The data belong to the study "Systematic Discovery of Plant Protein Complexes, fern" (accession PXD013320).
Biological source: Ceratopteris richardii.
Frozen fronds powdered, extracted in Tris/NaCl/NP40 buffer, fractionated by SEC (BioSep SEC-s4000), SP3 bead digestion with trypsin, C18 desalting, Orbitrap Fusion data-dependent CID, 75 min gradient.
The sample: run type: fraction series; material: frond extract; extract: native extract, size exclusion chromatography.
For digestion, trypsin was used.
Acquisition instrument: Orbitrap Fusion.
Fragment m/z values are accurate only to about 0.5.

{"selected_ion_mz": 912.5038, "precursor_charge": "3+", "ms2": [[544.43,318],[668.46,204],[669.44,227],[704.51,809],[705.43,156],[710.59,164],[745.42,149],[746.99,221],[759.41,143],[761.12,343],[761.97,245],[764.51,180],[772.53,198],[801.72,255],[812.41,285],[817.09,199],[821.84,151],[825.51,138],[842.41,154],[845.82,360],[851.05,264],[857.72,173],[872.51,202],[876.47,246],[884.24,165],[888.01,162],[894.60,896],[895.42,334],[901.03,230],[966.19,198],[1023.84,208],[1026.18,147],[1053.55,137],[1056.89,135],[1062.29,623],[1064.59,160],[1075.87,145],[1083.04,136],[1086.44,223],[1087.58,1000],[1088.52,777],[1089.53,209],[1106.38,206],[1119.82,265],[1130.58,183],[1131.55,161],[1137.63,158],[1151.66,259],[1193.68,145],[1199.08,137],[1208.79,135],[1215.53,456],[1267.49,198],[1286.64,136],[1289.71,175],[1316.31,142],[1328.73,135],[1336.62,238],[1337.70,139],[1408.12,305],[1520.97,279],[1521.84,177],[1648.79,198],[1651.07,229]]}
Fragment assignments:
876.47: y9+
1087.58: y11+
544.43: y11++
1215.53: y12+
1328.73: y13+
764.51: y15++
710.59: b6+
1137.63: b10+
1208.79: b11+
1336.62: b12+
704.51: b13++
1520.97: b14+
761.12: b14++
1648.79: b15+
1088.52: y11+ 13C
1337.70: b12+ 13C
1521.84: b14+ 13C
Suggested sequence: LLEQLLQDALAQAIQPNSSQAVLSGK
How sure: 0.90
Not ruled out: n/a
Chemical formula: C119H203N33O40; Monoisotopic mass: 2734.4865 Da; Mass error: +1.1 ppm; Backbone bonds with an ion: 8 of 25; From protein: Probable alanine--tRNA ligase, chloroplastic (KP509_20G012400, A0A8T2SG54); Location: 485-510; Neutral mass: 2734.490 Da